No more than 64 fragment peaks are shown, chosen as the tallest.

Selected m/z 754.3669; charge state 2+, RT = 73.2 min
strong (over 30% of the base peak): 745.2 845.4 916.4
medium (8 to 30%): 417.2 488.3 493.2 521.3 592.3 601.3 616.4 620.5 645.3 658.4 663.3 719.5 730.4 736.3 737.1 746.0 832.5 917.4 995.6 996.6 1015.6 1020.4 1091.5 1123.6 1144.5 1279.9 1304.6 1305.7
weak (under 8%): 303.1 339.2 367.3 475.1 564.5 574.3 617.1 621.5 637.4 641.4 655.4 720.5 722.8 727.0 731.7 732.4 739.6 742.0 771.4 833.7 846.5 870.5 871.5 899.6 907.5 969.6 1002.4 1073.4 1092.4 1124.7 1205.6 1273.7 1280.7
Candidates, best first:
1. SFEEVADELANVGK, probability 99%
PTMs: none; Bonds covered: 11 of 13; Measured neutral mass: 1506.719 Da; Order not fixed by the main ion series: S1-F2, G13-K14
Peak annotations: y3 at 303.1 | y4 at 417.2 | b4-H2O at 475.1 | y5 at 488.3 | b4 at 493.2 | b5-H2O at 574.3 | b5 at 592.3 | y6 at 601.3 | y12²⁺ at 637.4 | b6-H2O at 645.3 | b6 at 663.3 | y7 at 730.4 | precursor-H2O²⁺ at 745.2 | y8 at 845.4 | y8 isotope at 846.5 | y9 at 916.4 | y9 isotope at 917.4 | b9-H2O at 1002.4 | y10 at 1015.6 | b9 at 1020.4 | b10-H2O at 1073.4 | b10 at 1091.5 | b10 isotope at 1092.4 | y11 at 1144.5 | b11 at 1205.6 | y12 at 1273.7 | b12 at 1304.6 | b12 isotope at 1305.7

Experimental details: The protease used was trypsin. Fragmentation: CID; instrument: LTQ Orbitrap Velos. Fragment masses are of low resolution, good to about 0.5 m/z.